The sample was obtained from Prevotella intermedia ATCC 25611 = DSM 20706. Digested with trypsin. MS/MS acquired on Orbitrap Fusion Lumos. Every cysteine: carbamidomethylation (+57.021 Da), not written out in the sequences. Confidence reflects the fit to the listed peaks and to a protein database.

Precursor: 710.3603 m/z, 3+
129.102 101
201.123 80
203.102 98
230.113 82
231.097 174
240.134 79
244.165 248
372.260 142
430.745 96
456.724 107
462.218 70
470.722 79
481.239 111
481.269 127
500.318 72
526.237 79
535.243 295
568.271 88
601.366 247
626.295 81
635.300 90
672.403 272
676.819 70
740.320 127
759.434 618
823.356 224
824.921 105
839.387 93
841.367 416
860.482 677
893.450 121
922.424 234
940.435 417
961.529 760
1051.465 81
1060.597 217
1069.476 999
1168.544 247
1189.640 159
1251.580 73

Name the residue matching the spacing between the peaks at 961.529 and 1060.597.
Gap 99.068: valine (V), residue mass 99.068.

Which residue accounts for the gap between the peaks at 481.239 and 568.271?
The spacing comes out at 87.032. That corresponds to serine (S), residue mass 87.032.

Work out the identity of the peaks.
y(1)-H2O	129.10
TV internal	201.12
a(2)	203.10
TQ internal	230.11
b(2)	231.10
y(2)	244.17
y(3)	372.26
y(8)(2+)	430.75
b(9)(2+)	470.72
b(4)	481.24
y(9)(2+)	481.27
y(4)	500.32
b(10)-H2O(2+)	526.24
b(10)(2+)	535.24
b(5)	568.27
y(5)	601.37
b(12)-H2O(2+)	626.30
b(12)(2+)	635.30
y(6)	672.40
b(13)-H2O(2+)	676.82
b(7)	740.32
y(7)	759.43
b(8)-H2O	823.36
y(16)(2+)	824.92
b(8)	841.37
y(8)	860.48
y(17)(2+)	893.45
b(9)-H2O	922.42
b(9)	940.44
y(9)	961.53
b(10)-H2O	1051.47
y(10)	1060.60
b(10)	1069.48
b(11)	1168.54
y(11)	1189.64
b(12)-H2O	1251.58

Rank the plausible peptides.
TELHSGDTVEVTTSATQKPK
Assignment confidence: 0.99

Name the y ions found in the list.
y2, y3, y4, y5, y6, y7, y8, y9, y10, y11, y16 and y17.

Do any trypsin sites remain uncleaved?
No missed cleavages.

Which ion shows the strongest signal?
m/z 1069.476 is labelled b(10), which refers to the first 10 residues (TELHSGDTVE), charge 1+.